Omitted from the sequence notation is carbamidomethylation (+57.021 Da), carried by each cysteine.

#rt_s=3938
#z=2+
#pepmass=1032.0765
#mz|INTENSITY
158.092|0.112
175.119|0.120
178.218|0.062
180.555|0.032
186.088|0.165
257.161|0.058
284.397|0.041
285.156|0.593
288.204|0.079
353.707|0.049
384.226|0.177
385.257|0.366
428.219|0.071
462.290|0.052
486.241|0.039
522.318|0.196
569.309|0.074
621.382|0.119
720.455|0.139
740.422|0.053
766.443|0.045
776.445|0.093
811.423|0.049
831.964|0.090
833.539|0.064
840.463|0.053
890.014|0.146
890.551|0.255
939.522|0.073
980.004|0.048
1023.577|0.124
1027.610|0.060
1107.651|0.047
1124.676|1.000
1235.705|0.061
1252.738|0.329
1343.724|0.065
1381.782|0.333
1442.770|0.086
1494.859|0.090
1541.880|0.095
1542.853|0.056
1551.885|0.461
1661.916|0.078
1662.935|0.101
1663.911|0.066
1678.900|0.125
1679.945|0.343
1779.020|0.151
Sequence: NAVVQGLEQPHGLVVHPLR (prob. 0.99)
PTMs: none | Formula: C92H151N29O25 | Mass error: -2.5 ppm | Intensity explained: 90% | Bonds covered: 17 of 18 | Protein match: Prolow-density lipoprotein receptor-related protein 1 (LRP1, Q07954) | Position in protein: 1695-1713 | Observed mass: 2062.138 Da | Stretches of unproven order: N1-A2
Peaks accounted for:
m/z 1124.676: y(10)
m/z 285.156: b(3)
m/z 1551.885: y(14)
m/z 385.257: y(3)
m/z 1679.945: y(15)
m/z 1381.782: y(12)
m/z 1252.738: y(11)
m/z 890.551: y(8)
m/z 522.318: y(4)
m/z 384.226: b(4)
m/z 186.088: b(2)
m/z 1779.020: y(16)
m/z 890.014: y(16)++
m/z 720.455: y(6)
m/z 1678.900: b(16)
m/z 1023.577: precursor-NH3++
m/z 175.119: y(1)
m/z 621.382: y(5)
m/z 158.092: a(2)
m/z 1662.935: y(15)-NH3
m/z 776.445: y(14)++
m/z 1494.859: y(13)
m/z 831.964: y(15)-NH3++
m/z 1442.770: b(14)
m/z 288.204: y(2)
m/z 1661.916: y(15)-H2O
m/z 569.309: b(6)
m/z 939.522: y(17)++
m/z 1343.724: b(13)
m/z 833.539: y(7)
m/z 1235.705: y(11)-NH3
m/z 1027.610: y(9)
m/z 257.161: a(3)
m/z 840.463: y(15)++
m/z 811.423: b(8)
m/z 1107.651: y(10)-NH3

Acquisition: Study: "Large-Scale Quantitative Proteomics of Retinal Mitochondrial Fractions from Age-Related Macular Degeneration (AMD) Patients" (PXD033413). Sample species: Homo sapiens. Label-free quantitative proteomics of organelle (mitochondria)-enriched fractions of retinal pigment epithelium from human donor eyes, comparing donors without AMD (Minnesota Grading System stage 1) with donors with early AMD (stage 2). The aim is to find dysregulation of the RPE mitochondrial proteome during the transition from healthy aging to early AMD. Conditions of this sample: material: retinal pigment epithelium, organelle-enriched fraction; clinical group: no AMD (Minnesota Grading System stage 1). The proteins were cleaved with trypsin. Instrument used: Orbitrap Fusion Lumos.